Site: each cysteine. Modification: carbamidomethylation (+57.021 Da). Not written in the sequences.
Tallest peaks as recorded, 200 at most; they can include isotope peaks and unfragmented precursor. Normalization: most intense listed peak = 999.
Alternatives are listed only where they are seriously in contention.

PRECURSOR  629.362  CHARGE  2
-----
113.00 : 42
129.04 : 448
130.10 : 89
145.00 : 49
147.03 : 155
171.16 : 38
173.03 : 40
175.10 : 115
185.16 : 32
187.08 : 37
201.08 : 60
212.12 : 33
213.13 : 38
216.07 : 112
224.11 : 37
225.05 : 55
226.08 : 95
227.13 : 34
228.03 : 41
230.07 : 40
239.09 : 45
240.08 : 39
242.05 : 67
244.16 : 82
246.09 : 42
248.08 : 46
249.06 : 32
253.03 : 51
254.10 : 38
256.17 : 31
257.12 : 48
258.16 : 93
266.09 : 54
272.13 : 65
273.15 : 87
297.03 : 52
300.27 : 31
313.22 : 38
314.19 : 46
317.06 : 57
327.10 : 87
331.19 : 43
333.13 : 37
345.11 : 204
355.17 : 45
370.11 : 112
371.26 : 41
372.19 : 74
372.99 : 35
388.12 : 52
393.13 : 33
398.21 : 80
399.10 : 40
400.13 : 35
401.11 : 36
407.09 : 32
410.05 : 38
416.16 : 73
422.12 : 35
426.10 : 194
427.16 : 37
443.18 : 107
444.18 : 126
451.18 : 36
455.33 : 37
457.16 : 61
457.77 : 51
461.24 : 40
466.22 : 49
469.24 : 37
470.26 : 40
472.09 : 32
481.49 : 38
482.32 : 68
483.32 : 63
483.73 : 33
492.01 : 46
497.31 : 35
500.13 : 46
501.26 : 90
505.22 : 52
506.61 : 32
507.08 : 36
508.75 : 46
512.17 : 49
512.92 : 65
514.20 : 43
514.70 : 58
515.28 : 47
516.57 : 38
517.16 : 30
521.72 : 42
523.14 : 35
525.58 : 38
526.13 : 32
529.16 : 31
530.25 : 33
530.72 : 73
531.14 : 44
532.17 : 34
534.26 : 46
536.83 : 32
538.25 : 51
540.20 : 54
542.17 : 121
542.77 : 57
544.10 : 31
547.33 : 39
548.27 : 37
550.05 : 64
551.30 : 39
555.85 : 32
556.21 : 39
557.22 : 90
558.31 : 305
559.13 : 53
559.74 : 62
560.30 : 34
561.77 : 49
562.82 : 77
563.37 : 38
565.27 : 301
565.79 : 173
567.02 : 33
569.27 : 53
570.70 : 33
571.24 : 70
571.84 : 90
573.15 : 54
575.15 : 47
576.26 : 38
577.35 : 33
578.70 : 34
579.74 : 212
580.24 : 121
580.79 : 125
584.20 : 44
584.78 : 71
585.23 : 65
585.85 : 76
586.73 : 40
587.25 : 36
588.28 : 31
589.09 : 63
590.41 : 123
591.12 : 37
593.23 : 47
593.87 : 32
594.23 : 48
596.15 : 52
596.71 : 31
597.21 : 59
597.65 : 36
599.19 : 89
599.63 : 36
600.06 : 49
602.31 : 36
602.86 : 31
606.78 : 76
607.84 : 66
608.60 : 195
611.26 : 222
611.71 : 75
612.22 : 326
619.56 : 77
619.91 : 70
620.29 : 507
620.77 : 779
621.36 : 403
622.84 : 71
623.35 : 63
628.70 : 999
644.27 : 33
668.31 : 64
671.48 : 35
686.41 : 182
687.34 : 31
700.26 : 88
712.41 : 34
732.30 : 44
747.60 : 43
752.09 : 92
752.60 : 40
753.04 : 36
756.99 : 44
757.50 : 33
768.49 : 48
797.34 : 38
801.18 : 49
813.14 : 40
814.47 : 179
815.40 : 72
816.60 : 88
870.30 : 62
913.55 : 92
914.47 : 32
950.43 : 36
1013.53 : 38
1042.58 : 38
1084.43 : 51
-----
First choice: SGAEVKKPGASVK (0.99)
PTMs: none; Chemical formula: C54H96N16O18; Bond coverage: 11 of 12; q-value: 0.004; Observed mass: 1256.709 Da
Fragment assignments:
y1-H2O: 129.04
b2: 145.00
y1: 147.03
b3: 216.07
y2: 246.09
b4-H2O: 327.10
y3: 333.13
b4: 345.11
a5: 416.16
b5-H2O: 426.10
b5-H2O 13C: 427.16
b5: 444.18
y5: 461.24
y6: 558.31
y6 13C: 559.13
y12^2: 585.85
precursor-H2O^2: 620.77
y7: 686.41
y7 13C: 687.34
y8: 814.47
y8 13C: 815.40
y9: 913.55
y9 13C: 914.47
y10: 1042.58

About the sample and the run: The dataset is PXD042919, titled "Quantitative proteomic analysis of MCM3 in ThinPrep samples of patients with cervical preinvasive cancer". The sample analysed here came from Homo sapiens. Sample details: material: cervical cytology cells (ThinPrep liquid-based sample); method: Orbitrap Fusion Lumos, DDA. Protease: trypsin. Fragment masses are of low resolution, good to about 0.5 m/z.